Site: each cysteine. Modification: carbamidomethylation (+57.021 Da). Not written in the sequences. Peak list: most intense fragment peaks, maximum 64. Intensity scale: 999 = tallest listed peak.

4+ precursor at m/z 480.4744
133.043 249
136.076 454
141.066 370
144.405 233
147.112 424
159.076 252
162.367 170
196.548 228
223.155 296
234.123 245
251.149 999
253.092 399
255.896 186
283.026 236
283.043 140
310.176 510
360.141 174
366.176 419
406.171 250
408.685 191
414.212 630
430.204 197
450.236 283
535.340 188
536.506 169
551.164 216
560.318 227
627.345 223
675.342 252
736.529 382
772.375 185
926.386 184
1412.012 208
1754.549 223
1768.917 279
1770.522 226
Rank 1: LHYQDCGEQLDHIYK
Reliability: 90%
Not ruled out: none found
Calculated mass: 1917.8679 Da | Error: +0.3 ppm | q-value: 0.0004 | Observed mass: 1917.868 Da | Stretches of unproven order: L1-H2, Q4-L10, H12-I13
Explained peaks:
- 133.043: immonium C(cam)
- 136.076: immonium Y
- 147.112: y1
- 223.155: a2
- 251.149: b2
- 310.176: y2
- 366.176: int LDH
- 414.212: b3
- 450.236: y7-NH3^2
- 560.318: y4
- 675.342: y5

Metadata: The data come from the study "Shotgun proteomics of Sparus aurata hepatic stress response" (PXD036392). Sample from Sparus aurata. Enzyme: trypsin. Spectrometer: Q Exactive.